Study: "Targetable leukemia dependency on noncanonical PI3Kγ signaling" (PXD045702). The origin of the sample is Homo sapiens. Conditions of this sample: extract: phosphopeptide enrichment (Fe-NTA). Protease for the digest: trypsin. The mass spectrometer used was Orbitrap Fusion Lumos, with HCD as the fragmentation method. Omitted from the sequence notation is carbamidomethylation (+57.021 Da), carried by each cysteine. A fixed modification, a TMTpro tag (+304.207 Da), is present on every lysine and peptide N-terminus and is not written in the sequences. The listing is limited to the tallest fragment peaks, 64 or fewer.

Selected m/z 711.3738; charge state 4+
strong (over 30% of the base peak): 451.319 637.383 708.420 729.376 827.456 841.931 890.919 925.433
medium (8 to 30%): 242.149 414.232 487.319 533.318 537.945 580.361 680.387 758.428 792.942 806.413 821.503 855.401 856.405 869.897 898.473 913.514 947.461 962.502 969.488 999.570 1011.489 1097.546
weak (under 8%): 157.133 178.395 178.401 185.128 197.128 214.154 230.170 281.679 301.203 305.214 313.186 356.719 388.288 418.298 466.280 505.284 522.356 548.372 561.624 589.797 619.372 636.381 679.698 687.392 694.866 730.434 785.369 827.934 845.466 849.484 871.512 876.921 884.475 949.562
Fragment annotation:
  451.319 y1
  580.361 y2
  637.383 y3
  708.420 y4
  821.503 y5
  949.562 y6
  418.298 b1
  925.433 b5
  589.797 b7^2
  694.866 b9^2
  855.401 b12^2
  890.919 b13^2
  947.461 b14^2
  1011.489 b15^2
  281.679 y2-18^2
  619.372 y3-18
  466.280 y6-18^2
  487.319 b2-98
  827.456 b5-98
  729.376 b10-98^2
  806.413 b12-98^2
  841.931 b13-98^2
  898.473 b14-98^2
  962.502 b15-98^2
  157.133 int(AL-28)
  185.128 int(AL)
  214.154 int(LQ-28)
  242.149 int(LQ)
  313.186 int(ALQ)
  305.214 whole tag
Rank 1: LS(+79.97)PQDPRPLS(+79.97)PGALQLAGEK
Assignment confidence: 0.99
Modified residues: phosphorylation on S2 and phosphorylation on S10
Calculated monoisotopic mass: 2841.4688 Da
Precursor mass error: -1.0 ppm
Intensity explained: 73%
Backbone bonds with an ion: 12 of 19
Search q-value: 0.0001
Source protein: Histone-lysine N-methyltransferase, H3 lysine-79 specific (DOT1L, Q8TEK3)
Location: 825-844
Organism: Homo sapiens
Residues whose order the peaks leave open: S2-D5, P6-R7, P8-L9, S10-G12